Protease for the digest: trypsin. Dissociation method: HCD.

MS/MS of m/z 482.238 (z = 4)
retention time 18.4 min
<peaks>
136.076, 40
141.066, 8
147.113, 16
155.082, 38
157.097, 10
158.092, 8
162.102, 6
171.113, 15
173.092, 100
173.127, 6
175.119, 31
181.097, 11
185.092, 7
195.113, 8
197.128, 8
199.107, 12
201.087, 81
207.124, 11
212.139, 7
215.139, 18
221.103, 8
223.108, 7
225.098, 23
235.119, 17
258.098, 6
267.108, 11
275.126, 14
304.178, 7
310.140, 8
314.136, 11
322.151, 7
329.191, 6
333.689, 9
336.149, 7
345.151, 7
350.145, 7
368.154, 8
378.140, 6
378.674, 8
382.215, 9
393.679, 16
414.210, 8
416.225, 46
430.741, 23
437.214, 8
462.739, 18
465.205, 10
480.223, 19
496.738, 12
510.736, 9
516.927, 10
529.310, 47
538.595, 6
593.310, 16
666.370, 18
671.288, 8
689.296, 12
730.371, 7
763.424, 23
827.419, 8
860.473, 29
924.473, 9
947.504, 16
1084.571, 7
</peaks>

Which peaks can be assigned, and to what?
y1 = 175.119, y2 = 322.151, y4 = 480.223, y5 = 593.310, y6 = 730.371, y7 = 827.419, y7(2+) = 414.210, y8 = 924.473, y8(2+) = 462.739, b2 = 201.087, y1-NH3 = 158.092, y3-CH4SO = 329.191, y4-CH4SO = 416.225, y5-CH4SO = 529.310, y6-CH4SO = 666.370, y7-CH4SO = 763.424, y7-CH4SO(2+) = 382.215, y8-CH4SO = 860.473, y8-CH4SO(2+) = 430.741, y9-CH4SO = 947.504, y10-CH4SO = 1084.571, a2 = 173.092, int(TEH-H2O) = 350.145, int(TEH) = 368.154, int(PTEHHS) = 689.296

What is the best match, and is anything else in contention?
AELPTEHHSPPHLSAM(ox)R
Probability correct: 0.99

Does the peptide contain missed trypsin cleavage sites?
Zero missed sites.